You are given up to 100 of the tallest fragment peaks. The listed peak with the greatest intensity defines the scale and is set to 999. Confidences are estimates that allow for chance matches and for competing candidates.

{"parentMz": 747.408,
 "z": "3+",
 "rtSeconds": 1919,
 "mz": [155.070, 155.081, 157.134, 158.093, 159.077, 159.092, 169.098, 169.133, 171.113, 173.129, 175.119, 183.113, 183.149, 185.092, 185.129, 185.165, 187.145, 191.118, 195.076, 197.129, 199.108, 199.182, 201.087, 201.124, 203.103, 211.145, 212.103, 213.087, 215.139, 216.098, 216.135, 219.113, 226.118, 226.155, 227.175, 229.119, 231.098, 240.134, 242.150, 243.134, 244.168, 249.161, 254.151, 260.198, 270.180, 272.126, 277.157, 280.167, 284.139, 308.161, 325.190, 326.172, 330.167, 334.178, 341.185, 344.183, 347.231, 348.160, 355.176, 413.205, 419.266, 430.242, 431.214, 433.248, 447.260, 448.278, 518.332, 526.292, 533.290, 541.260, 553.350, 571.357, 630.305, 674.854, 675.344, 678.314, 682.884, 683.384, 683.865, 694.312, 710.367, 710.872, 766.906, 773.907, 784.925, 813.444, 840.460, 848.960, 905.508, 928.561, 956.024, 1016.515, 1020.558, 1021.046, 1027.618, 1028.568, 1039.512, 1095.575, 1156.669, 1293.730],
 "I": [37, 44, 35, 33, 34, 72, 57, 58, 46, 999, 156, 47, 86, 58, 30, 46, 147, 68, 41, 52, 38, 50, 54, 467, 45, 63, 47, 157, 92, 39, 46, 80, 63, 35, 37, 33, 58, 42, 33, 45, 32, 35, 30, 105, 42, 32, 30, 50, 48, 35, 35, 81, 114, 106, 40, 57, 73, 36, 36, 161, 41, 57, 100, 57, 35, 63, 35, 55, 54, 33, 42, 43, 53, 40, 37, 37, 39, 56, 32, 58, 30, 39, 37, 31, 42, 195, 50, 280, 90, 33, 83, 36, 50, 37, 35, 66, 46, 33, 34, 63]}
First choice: SLETIAGGFAHEVRNPLTSIK - almost certain, 99%
Mods: none; Share of listed intensity explained: 63%; Source protein: histidine kinase (NITMOv2_1387, A0A0K2GAB1); Species: Nitrospira moscoviensis; Order taken from the database: S1-L2, G8-F9, R14-L17, I20-K21
Assigned peaks:
- IA-CO internal, 157.134
- a2+, 173.129
- b2-H2O+, 183.113
- PL-CO internal, 183.149
- IA internal, 185.129
- TI-CO internal, 187.145
- FA-CO internal, 191.118
- TI-H2O internal, 197.129
- b2+, 201.124
- ET-CO internal, 203.103
- PL internal, 211.145
- NP internal, 212.103
- ET-H2O internal, 213.087
- TI internal, 215.139
- FA internal, 219.113
- EV internal, 229.119
- ET internal, 231.098
- IAG internal, 242.150
- LE internal, 243.134
- y2+, 260.198
- NPL internal, 325.190
- LET-H2O internal, 326.172
- b3+, 330.167
- LET internal, 344.183
- y3+, 347.231
- b4-H2O+, 413.205
- b4+, 431.214
- y4+, 448.278
- b5-H2O+, 526.292
- y12++, 682.884
- y12++ isotope, 683.384
- y14++, 784.925
- y15++, 813.444
- y16-NH3++, 840.460
- y16++, 848.960
- y17++, 905.508
- y8+, 928.561
- y18++, 956.024
- y19++, 1020.558
- y9+, 1027.618
- y10+, 1156.669
- y11+, 1293.730

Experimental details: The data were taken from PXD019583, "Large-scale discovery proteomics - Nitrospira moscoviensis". Source species: Nitrospira moscoviensis. Sample conditions: strain: M-1; genome: NZ_CP011801.1; material: cells; medium: NOB mineral salts medium with nitrite; setting: membrane bioreactor, steady state; extract: membrane protein fraction (DDM solubilised). Protease for the digest: trypsin. Instrument = Q Exactive.